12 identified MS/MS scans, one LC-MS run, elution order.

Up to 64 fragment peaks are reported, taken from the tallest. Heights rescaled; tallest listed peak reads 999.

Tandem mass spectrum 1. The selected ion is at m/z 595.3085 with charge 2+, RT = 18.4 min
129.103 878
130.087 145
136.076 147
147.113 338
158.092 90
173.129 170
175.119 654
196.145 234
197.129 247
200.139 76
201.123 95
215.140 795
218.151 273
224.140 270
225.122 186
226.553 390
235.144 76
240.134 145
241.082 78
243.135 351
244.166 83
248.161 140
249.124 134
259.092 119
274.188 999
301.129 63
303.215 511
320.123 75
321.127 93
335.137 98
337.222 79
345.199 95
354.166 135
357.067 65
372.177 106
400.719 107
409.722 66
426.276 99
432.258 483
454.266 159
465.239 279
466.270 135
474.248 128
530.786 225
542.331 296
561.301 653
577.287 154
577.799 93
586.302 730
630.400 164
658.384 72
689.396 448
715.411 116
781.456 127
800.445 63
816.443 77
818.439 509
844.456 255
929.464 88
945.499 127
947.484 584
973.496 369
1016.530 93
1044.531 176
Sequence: ELEEKEGSIR (confident)
Explained intensity: 47% | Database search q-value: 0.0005 | Organism: Fervidobacterium pennivorans
Fragment assignments:
158.092: y1-NH3
173.129: SI-CO internal
175.119: y1
201.123: SI internal
215.140: a2
225.122: b2-H2O
241.082: EE-H2O internal
243.135: b2
259.092: EE internal
345.199: y6²⁺
354.166: b3-H2O
372.177: b3
400.719: y7-H2O²⁺
409.722: y7²⁺
432.258: y4
465.239: y8-H2O²⁺
474.248: y8²⁺
530.786: y9²⁺
561.301: y5
586.302: prec-H2O²⁺
689.396: y6
818.439: y7
929.464: y8-H2O
947.484: y8

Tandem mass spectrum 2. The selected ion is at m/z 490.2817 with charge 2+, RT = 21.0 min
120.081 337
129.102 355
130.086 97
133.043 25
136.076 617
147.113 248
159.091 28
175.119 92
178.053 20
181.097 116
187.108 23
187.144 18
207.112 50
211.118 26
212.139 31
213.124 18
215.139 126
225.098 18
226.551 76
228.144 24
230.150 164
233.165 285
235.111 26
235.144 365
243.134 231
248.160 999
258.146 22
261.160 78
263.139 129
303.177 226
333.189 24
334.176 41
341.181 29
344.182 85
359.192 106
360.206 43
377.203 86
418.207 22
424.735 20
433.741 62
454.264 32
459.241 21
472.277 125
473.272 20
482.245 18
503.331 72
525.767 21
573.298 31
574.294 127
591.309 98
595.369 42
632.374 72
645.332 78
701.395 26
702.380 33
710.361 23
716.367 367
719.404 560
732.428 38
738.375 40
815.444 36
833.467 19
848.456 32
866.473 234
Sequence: IFSETVRK (confident)
Explained intensity: 34% | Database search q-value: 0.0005 | Organism: Fervidobacterium pennivorans
Fragment assignments:
120.081: F immonium
129.102: y1-H2O
130.086: y1-NH3
147.113: y1
233.165: a2
261.160: b2
360.206: y6²⁺
424.735: y7-H2O²⁺
433.741: y7²⁺
503.331: y4
632.374: y5
701.395: y6-H2O
702.380: y6-NH3
719.404: y6
815.444: b7-H2O
848.456: y7-H2O
866.473: y7
Probable second peptide in the scan: YVAAGVDQR, charge 2, m/z 489.75; its peaks: y1 175.119, b2 263.139, y2 303.177, b3 334.176, y3 418.207, y5 574.294, y6 645.332, y7 716.367

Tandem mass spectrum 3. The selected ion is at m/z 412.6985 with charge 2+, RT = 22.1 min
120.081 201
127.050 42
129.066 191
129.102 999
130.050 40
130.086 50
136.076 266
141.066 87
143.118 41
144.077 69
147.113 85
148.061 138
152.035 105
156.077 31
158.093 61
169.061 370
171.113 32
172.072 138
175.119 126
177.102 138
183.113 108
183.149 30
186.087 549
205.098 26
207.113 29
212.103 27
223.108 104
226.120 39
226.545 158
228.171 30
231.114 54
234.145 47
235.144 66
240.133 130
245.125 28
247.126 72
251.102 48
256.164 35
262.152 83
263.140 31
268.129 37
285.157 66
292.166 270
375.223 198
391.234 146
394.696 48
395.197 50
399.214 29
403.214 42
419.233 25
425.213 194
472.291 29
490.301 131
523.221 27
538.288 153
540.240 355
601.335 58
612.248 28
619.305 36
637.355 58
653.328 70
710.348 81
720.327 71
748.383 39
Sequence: NGLDYSR (confident)
Explained intensity: 22% | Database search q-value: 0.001 | Organism: Fervidobacterium pennivorans
Fragment assignments:
136.076: Y immonium
144.077: a2
158.093: y1-NH3
172.072: b2
175.119: y1
245.125: y2-NH3
262.152: y2
268.129: b3-NH3
285.157: b3
425.213: y3
540.240: y4
653.328: y5
710.348: y6

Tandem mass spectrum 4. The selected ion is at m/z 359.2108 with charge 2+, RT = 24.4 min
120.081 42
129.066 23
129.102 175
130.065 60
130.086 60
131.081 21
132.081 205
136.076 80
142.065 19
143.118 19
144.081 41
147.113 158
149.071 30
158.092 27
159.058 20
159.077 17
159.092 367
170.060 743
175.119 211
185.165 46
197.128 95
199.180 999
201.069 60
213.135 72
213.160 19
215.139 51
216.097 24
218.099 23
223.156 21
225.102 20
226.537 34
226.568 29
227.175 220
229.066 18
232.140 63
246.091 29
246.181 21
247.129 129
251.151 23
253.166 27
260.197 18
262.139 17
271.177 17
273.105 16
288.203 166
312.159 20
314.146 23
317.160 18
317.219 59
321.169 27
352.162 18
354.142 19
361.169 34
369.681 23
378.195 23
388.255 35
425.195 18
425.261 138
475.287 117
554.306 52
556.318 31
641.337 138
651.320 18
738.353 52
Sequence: ELSAGLK (probable)
Explained intensity: 13% | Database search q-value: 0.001 | Organism: Fervidobacterium pennivorans
Fragment assignments:
129.102: y1-H2O
130.086: y1-NH3
147.113: y1
215.139: a2
260.197: y2
312.159: b3-H2O
317.219: y3
388.255: y4
475.287: y5

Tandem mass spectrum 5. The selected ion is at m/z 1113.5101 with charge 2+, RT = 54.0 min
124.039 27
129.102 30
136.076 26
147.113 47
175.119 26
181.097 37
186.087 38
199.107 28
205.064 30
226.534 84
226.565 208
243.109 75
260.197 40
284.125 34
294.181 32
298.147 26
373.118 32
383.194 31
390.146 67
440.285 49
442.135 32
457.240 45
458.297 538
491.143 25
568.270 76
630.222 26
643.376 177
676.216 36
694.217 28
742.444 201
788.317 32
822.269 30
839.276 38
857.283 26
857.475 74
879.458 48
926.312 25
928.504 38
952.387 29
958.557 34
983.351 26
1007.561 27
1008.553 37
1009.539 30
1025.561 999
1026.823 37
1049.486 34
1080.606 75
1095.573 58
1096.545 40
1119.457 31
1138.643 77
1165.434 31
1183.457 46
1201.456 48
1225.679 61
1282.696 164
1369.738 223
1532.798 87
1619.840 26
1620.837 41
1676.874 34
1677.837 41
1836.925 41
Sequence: GQGM(ox)C(cam)GSYSGSIPADVGQPTIK (confident)
Explained intensity: 77% | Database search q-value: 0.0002 | Organism: Fervidobacterium pennivorans
Fragment assignments:
129.102: y1-H2O
136.076: Y immonium
147.113: y1
181.097: PT-H2O internal
186.087: b2
199.107: PT internal
205.064: GM(ox) internal
243.109: b3
260.197: y2
284.125: PAD internal
373.118: b4-NH3
383.194: PADV internal
390.146: b4
440.285: y4-H2O
458.297: y4
568.270: PADVGQ internal
643.376: y6
676.216: b7-H2O
694.217: b7
742.444: y7
839.276: b8-H2O
857.283: b8
857.475: y8
926.312: b9-H2O
928.504: y9
983.351: b10-H2O
1007.561: y10-H2O
1008.553: y10-NH3
1025.561: y10
1138.643: y11
1183.457: b12-H2O
1201.456: b12
1225.679: y12
1282.696: y13
1369.738: y14
1532.798: y15
1619.840: y16
1620.837: y16 isotope
1676.874: y17

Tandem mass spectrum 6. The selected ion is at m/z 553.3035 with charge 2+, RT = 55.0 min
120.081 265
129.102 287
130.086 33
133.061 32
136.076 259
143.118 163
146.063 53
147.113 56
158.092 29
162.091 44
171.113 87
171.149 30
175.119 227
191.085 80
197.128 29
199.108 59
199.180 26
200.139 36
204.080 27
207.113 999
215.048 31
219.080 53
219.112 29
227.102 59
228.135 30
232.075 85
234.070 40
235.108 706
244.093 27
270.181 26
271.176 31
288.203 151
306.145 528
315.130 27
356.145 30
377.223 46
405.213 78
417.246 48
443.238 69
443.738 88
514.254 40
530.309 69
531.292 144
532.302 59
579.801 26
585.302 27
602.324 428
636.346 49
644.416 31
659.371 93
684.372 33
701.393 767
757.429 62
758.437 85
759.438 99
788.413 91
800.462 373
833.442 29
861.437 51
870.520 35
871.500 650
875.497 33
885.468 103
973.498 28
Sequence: SFAVVANEIR (confident)
Explained intensity: 69% | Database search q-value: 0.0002 | Organism: Fervidobacterium pennivorans
Fragment assignments:
120.081: F immonium
143.118: AV-CO internal
158.092: y1-NH3
171.113: AV internal
175.119: y1
207.113: a2
219.112: FA internal
235.108: b2
244.093: NE internal
270.181: AVV internal
271.176: y2-NH3
288.203: y2
306.145: b3
315.130: ANE internal
405.213: b4
417.246: y3
531.292: y4
585.302: y5-NH3
602.324: y5
684.372: y6-NH3
701.393: y6
800.462: y7
871.500: y8

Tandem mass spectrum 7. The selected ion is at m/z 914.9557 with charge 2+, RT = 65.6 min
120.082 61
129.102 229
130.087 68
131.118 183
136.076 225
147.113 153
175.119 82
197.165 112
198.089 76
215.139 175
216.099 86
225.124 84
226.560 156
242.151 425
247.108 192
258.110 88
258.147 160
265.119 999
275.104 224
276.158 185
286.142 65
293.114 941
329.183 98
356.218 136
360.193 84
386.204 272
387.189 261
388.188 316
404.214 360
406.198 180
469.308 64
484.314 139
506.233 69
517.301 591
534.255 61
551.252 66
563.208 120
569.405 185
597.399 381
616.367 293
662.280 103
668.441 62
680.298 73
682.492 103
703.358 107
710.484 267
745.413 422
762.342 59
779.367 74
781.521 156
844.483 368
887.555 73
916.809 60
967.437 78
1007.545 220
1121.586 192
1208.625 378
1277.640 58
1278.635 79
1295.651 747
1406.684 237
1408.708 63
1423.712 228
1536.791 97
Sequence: EYLQSSNYVEVIQEK (confident)
Explained intensity: 73% | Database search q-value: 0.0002 | Organism: Fervidobacterium pennivorans
Fragment assignments:
129.102: y1-H2O
130.087: y1-NH3
136.076: Y immonium
147.113: y1
198.089: QS-H2O internal
216.099: QS internal
242.151: LQ internal
258.110: QE internal
258.147: y2-H2O
265.119: a2
275.104: b2-H2O
276.158: y2
293.114: b2
329.183: LQS internal
386.204: y3-H2O
387.189: y3-NH3
388.188: b3-H2O
404.214: y3
406.198: b3
517.301: y4
534.255: b4
616.367: y5
703.358: y12-H2O²⁺
745.413: y6
844.483: y7
1007.545: y8
1121.586: y9
1208.625: y10
1277.640: y11-H2O
1278.635: y11-NH3
1295.651: y11
1406.684: y12-NH3
1423.712: y12
1536.791: y13

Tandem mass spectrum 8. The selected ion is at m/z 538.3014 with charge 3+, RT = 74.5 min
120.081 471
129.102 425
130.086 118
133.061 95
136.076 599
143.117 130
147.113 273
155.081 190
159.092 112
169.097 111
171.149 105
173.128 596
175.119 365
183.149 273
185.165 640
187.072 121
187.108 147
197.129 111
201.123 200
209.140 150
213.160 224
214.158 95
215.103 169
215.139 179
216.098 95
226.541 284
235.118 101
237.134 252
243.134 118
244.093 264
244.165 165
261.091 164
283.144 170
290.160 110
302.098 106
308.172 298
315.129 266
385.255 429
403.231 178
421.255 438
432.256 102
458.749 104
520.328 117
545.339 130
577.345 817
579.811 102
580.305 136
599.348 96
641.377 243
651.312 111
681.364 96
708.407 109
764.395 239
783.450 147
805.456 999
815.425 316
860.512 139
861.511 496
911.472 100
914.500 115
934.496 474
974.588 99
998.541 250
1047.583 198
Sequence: VAGASTVIVSEVDPLR (probable)
Explained intensity: 10% | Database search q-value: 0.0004 | Organism: Fervidobacterium pennivorans
Fragment assignments:
143.117: a2
175.119: y1
385.255: y3
599.348: y5
815.425: y7
914.500: y8

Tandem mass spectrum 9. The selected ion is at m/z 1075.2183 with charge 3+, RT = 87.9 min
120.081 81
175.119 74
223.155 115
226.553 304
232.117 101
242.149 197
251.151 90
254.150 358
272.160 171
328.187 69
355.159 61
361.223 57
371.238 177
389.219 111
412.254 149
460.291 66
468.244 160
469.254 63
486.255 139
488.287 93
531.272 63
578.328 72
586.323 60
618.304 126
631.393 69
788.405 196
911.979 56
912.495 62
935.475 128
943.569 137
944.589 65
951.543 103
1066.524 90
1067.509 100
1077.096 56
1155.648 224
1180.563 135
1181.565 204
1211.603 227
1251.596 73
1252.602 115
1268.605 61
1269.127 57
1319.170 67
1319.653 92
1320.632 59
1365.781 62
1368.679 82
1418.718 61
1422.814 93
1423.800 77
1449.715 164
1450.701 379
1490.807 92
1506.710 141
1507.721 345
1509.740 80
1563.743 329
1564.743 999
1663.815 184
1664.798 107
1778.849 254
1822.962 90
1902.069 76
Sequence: GALFVVTNPDLNC(cam)PSSEGPLPDAGAIASAVRK (probable)
Explained intensity: 20% | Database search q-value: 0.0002 | Organism: Fervidobacterium pennivorans
Fragment assignments:
120.081: F immonium
242.149: b3
361.223: a4
389.219: b4
460.291: a5
488.287: b5
578.328: y12²⁺
631.393: y6
911.979: y19²⁺
943.569: y10
1155.648: y12
1211.603: y24²⁺
1319.170: y26²⁺
1365.781: y14
1368.679: y27²⁺
1422.814: y15
1822.962: y19
Probable second peptide in the scan: GTIVDVGGPTANMFGLSC(cam)PVR, charge 2, m/z 1074.53; its peaks: y1 175.119, b3 272.160, y3 371.238, b5 486.255, y4 531.272, y5 618.304, y7 788.405, y8 935.475, y9 1066.524, y10 1180.563, y11 1251.596, y14 1506.710, y15 1563.743

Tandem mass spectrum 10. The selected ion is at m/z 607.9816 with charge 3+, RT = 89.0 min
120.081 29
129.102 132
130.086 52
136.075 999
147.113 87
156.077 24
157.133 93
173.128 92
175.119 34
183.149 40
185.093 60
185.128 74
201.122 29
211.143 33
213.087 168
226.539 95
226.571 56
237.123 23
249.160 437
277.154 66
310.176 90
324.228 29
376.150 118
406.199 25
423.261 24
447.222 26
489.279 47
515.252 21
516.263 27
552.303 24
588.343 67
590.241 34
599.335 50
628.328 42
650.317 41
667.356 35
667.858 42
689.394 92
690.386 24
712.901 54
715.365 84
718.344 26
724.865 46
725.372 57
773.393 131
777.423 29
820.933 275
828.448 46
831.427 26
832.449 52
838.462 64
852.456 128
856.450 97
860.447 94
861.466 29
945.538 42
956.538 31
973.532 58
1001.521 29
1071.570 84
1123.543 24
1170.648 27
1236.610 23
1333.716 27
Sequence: YLPDYVDKIYELYK (confident)
Explained intensity: 65% | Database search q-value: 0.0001 | Organism: Fervidobacterium pennivorans
Fragment assignments:
129.102: y1-H2O
130.086: y1-NH3
136.075: Y immonium
147.113: y1
183.149: LP-CO internal
185.093: PD-CO internal
211.143: LP internal
213.087: PD internal
249.160: a2
277.154: b2
310.176: y2
376.150: PDY internal
406.199: IYE internal
423.261: y3
552.303: y4
590.241: PDYVD internal
667.356: y10²⁺
667.858: y10²⁺ isotope
715.365: y5
718.344: PDYVDK internal
724.865: y11²⁺
725.372: y11²⁺ isotope
773.393: y12²⁺
820.933: y13-H2O²⁺
828.448: y6
956.538: y7
1071.570: y8
1170.648: y9
1333.716: y10

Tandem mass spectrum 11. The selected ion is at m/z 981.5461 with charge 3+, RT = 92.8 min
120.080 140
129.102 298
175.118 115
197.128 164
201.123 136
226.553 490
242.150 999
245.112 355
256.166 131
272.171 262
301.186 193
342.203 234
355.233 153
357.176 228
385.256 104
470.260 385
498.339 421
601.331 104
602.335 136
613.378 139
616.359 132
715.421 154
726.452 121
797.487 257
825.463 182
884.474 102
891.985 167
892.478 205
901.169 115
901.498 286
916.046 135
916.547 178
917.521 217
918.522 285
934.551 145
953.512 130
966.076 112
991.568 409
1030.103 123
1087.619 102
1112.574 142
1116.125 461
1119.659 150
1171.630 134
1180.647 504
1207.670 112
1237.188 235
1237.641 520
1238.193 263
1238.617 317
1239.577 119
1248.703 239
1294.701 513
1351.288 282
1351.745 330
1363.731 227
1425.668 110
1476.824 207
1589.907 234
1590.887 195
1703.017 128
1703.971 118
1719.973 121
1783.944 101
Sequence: GAILDIEGDEVKIILDEKGHAIDIIPR (confident)
Explained intensity: 53% | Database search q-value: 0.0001 | Organism: Fervidobacterium pennivorans
Fragment assignments:
175.118: y1
242.150: b3
272.171: y2
342.203: ILD internal
355.233: b4
385.256: y3
470.260: b5
498.339: y4
726.452: y6
797.487: y7
901.169: y24³⁺
901.498: y24³⁺ isotope
916.046: y16²⁺
916.547: y8-H2O
917.521: y8-NH3
934.551: y8
991.568: y9
1030.103: y18²⁺
1087.619: y19²⁺
1116.125: y20²⁺
1119.659: y10
1171.630: y21-H2O²⁺
1180.647: y21²⁺
1237.188: y22²⁺
1248.703: y11
1294.701: y23²⁺
1363.731: y12
1476.824: y13
1589.907: y14

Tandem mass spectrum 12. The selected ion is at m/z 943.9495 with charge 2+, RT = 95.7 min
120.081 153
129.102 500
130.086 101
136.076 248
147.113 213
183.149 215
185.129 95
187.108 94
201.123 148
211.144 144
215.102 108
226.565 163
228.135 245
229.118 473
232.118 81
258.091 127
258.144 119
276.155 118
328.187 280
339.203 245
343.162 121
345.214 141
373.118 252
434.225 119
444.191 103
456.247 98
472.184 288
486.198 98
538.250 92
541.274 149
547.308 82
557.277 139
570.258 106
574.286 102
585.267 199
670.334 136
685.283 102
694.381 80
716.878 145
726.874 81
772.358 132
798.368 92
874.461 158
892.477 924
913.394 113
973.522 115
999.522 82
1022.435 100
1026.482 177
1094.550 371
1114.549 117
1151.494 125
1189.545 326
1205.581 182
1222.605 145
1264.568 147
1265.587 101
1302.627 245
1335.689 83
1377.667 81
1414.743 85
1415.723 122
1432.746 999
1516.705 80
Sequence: IPC(cam)DVIYLDIDYMEK (confident)
Explained intensity: 35% | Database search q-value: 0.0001 | Organism: Fervidobacterium pennivorans
Fragment assignments:
129.102: y1-H2O
130.086: y1-NH3
136.076: Y immonium
147.113: y1
183.149: a2
211.144: b2
258.144: y2-H2O
276.155: y2
328.187: DVI internal
373.118: PC(cam)D internal
472.184: PC(cam)DV internal
486.198: b4
557.277: a5
570.258: y4
585.267: b5
685.283: y5
798.368: y6
913.394: y7
1026.482: y8
1189.545: y9
1302.627: y10

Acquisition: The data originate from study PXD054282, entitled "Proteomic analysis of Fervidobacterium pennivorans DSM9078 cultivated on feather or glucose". Sample: Fervidobacterium pennivorans DSM 9078. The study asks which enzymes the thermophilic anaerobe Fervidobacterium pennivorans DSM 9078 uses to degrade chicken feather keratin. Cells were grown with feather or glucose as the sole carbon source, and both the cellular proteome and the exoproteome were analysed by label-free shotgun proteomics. Proteins were proteolysed with trypsin. Measurements were performed with Orbitrap Exploris 480 as the instrument.